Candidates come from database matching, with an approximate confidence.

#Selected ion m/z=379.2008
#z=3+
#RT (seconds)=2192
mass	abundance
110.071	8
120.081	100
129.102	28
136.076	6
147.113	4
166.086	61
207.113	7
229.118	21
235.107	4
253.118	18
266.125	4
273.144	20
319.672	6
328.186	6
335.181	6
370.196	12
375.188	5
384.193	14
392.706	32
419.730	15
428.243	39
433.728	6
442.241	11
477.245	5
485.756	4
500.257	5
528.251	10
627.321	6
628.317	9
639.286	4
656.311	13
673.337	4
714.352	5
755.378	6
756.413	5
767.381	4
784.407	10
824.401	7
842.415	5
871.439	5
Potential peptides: {"KQQRNEVSF": "98%"}
Formula: C48H78N16O16 | Calculated monoisotopic mass: 1134.5782 Da | Mass error: +2.1 ppm | Share of listed intensity explained: 59% | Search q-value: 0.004 | Observed mass: 1134.581 Da
Peak labels: 166.086 [y1]; 253.118 [y2]; 328.186 [b5^2]; 784.407 [b6]; 392.706 [b6^2]; 442.241 [b7^2]; 485.756 [b8^2]; 235.107 [y2-18]; 120.081 [b2-18^2]; 319.672 [b5-17^2]; 767.381 [b6-17]; 384.193 [b6-17^2]; 433.728 [b7-17^2]; 477.245 [b8-17^2]; 756.413 [a6]; 229.118 [internal EV]; 528.251 [internal QRNE]

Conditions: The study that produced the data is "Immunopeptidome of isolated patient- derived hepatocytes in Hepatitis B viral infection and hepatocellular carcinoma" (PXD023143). Derived from Homo sapiens. Experimental condition: extract: HLA-I bound peptides (immunoprecipitation). No enzymatic digestion preceded the measurement of these peptides. The fragmentation method was HCD, and the measurements were made on Orbitrap Fusion Lumos.